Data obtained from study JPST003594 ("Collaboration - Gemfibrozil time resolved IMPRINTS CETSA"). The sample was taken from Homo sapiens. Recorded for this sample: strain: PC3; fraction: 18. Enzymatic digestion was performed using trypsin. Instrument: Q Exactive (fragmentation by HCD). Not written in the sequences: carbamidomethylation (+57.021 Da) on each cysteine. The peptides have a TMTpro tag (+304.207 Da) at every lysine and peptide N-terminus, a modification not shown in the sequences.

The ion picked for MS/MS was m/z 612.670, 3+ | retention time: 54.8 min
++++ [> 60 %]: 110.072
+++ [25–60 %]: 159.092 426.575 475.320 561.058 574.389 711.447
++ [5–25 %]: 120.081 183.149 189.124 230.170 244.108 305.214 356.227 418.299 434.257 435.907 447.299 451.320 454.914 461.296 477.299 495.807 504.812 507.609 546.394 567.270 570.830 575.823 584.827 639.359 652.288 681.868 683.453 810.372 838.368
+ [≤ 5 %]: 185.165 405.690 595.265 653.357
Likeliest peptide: LGVHPLSCHGWVLG
Posterior probability: 99%
Modified residues: only the fixed ones; Molecular formula: C78[13C]7H131N21[15N]2O20S; Share of listed intensity explained: 70%; Bond coverage: 10 of 13; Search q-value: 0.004; Protein match: L-lactate dehydrogenase A chain (LDHA, P00338); Protein's organism: Homo sapiens; Precursor neutral mass: 1834.988 Da; Cleavage: one end was not made by the enzyme
Matched peaks: 110.072 -> H immonium; 159.092 -> W immonium; 189.124 -> y2; 244.108 -> internal GW; 305.214 -> cleaved tag; 356.227 -> b4^2; 418.299 -> b1; 461.296 -> b6^2; 475.320 -> b2; 495.807 -> b7-H2O^2; 504.812 -> b7^2; 546.394 -> a3; 574.389 -> b3; 575.823 -> b8-H2O^2; 584.827 -> b8^2; 595.265 -> internal PLSCH; 652.288 -> internal PLSCHG; 653.357 -> b9^2; 681.868 -> b10^2; 683.453 -> a4; 711.447 -> b4